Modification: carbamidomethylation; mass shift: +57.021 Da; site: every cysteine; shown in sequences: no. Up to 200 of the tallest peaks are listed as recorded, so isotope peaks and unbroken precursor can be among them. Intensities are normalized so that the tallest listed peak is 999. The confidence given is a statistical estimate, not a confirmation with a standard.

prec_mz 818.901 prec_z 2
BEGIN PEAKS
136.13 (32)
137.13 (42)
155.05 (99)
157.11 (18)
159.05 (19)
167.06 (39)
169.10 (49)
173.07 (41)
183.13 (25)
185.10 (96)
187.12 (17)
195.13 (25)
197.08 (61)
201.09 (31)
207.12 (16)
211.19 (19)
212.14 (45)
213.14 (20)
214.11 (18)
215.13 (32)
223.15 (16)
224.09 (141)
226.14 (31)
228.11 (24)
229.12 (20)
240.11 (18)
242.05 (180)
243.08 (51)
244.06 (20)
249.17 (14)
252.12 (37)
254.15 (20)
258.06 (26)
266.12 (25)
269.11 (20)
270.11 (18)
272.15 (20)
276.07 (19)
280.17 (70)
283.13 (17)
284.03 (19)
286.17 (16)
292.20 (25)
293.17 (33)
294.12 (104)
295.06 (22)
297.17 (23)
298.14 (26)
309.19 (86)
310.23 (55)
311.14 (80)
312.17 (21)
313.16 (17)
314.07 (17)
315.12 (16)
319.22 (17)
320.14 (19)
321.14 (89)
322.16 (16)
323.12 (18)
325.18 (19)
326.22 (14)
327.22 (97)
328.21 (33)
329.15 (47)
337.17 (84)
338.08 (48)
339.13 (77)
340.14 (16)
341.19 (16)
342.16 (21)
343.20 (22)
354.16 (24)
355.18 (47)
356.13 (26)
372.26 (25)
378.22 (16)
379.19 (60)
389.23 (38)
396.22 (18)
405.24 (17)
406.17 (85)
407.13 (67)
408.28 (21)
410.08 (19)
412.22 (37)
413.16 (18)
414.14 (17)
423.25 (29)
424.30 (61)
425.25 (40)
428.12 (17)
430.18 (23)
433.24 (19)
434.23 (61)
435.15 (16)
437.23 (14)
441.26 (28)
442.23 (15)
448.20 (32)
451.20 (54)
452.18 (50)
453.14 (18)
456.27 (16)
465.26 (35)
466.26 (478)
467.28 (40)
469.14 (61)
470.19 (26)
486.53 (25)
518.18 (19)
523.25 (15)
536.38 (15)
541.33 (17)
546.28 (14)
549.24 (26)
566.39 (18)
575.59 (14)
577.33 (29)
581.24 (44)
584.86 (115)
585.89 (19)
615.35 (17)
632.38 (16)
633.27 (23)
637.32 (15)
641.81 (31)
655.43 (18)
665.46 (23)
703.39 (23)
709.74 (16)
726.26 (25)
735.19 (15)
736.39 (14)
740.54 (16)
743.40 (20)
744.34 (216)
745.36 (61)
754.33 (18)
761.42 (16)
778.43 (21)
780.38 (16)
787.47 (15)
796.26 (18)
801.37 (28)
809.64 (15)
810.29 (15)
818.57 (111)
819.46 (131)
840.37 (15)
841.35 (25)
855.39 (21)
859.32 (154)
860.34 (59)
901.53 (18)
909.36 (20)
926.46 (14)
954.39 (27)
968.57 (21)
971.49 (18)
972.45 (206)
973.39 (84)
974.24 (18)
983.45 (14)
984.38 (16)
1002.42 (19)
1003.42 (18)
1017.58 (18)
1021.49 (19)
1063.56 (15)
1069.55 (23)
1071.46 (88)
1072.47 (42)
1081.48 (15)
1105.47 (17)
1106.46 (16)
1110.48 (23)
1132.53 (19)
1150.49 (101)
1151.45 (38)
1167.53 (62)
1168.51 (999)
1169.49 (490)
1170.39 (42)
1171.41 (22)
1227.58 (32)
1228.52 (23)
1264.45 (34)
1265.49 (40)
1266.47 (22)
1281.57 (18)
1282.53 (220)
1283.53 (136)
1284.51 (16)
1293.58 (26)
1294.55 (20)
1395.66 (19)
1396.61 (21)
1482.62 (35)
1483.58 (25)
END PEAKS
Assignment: GPSLNPVLDYDHGSR[+10.0083]
Estimated probability: 99%
Theoretical neutral mass: 1635.7881 Da; Explained intensity: 54%; Cleavages seen: 12 of 14; Protein match: Matrin-3 (MATR3, P43243); Taxon: Homo sapiens; Residues the ladder does not order: G1-P2, G13-S14
Fragment annotation:
Y immonium 136.13
b2-H2O 137.13
b2 155.05
y1-H2O 167.06
y1 185.10
b3-H2O 224.09
b3 242.05
y2-H2O 254.15
y3-H2O 311.14
a4 327.22
y3 329.15
b4-H2O 337.17
b4 355.18
a5 441.26
y4-H2O 448.20
b5-H2O 451.20
y4 466.26
y4 isotope 467.28
b5 469.14
b5 isotope 470.19
b6-NH3 549.24
y5 581.24
y10^2+ 584.86
b7 665.46
y6-H2O 726.26
y6 744.34
y6 isotope 745.36
b8 778.43
y7-H2O 841.35
y7 859.32
y7 isotope 860.34
y8-H2O 954.39
y8 972.45
y8 isotope 973.39
y9 1071.46
y9 isotope 1072.47
y10-H2O 1150.49
y10 1168.51
y10 isotope 1169.49
y11 1282.53
y11 isotope 1283.53
y13 1482.62
y13 isotope 1483.58

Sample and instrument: Sample: Homo sapiens. Tandem mass spectra were obtained on Orbitrap Fusion. Expect fragment mass errors of up to 0.5 m/z.